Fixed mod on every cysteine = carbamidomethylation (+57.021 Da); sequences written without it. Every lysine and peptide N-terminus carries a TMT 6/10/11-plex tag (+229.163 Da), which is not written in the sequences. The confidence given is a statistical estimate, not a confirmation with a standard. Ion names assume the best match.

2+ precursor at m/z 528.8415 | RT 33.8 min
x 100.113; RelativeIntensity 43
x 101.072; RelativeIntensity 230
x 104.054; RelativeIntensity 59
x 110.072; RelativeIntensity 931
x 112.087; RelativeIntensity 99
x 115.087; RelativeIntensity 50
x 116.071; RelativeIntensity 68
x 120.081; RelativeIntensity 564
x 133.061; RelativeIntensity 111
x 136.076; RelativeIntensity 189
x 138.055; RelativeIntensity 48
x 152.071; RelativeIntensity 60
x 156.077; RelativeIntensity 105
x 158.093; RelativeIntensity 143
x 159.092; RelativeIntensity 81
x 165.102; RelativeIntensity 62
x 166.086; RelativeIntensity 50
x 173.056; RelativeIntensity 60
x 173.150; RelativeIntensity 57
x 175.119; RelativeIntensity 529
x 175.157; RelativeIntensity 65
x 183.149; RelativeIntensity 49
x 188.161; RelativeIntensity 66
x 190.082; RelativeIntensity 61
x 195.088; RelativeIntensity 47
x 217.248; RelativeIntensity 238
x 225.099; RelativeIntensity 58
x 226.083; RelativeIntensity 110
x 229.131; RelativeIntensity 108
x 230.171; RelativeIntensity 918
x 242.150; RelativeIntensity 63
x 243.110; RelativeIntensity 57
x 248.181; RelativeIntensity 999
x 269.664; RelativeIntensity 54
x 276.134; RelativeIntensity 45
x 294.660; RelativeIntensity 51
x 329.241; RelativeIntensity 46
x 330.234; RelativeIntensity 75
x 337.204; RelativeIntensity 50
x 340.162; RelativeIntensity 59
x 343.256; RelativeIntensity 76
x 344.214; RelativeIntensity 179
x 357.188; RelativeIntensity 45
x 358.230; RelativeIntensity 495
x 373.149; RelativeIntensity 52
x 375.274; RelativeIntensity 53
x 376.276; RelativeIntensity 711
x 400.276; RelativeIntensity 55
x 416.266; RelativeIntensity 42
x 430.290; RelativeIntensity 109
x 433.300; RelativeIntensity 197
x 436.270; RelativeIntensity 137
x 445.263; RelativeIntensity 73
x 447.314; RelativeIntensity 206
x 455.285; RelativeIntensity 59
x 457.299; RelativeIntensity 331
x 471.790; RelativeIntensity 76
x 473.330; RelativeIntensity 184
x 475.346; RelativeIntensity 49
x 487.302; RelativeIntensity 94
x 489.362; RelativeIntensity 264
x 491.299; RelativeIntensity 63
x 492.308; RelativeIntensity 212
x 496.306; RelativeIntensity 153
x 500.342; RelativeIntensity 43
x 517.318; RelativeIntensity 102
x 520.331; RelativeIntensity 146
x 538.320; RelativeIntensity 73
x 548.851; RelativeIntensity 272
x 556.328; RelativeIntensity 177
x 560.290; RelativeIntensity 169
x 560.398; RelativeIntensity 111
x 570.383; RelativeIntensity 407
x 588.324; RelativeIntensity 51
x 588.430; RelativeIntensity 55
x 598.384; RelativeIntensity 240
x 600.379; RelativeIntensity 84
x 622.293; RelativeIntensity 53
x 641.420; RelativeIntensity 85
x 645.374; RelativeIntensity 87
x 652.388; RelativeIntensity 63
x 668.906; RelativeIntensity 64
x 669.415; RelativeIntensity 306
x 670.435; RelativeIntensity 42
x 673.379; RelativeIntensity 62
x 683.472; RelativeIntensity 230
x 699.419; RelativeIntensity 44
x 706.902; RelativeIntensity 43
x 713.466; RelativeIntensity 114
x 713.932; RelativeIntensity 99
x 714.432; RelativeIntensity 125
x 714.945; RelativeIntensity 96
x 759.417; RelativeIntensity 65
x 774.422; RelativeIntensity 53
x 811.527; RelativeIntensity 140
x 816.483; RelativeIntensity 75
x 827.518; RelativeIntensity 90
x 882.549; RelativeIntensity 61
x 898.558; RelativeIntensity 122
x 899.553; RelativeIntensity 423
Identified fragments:
175.119: y1 +R
487.302: y4 +LQA
600.379: y5 +L
713.466: y6 +L
344.214: b1 +N
457.299: b2 +L
570.383: b3 +L
683.472: b4 +L
811.527: b5 +Q
158.093: y1-NH3
229.131: y2-NH3
357.188: y3-NH3
520.331: prec-NH3++
101.072: imm(Q)
112.087: imm(R-NH3)
230.171: intact tag
Match: NLLLQAR
Confidence: strong
Mass error: +2.9 ppm | Backbone bonds with an ion: 6 of 6 | Precursor neutral mass: 1055.668 Da | Residues whose order the peaks leave open: none

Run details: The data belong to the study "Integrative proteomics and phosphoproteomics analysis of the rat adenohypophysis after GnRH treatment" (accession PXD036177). The sample comes from Rattus norvegicus. The sample: material: adenohypophysis; multiplexed conditions: negative control and GnRH (gonadorelin) treated. Protease used: trypsin. Fragment spectra were generated by HCD and measured on Q Exactive HF.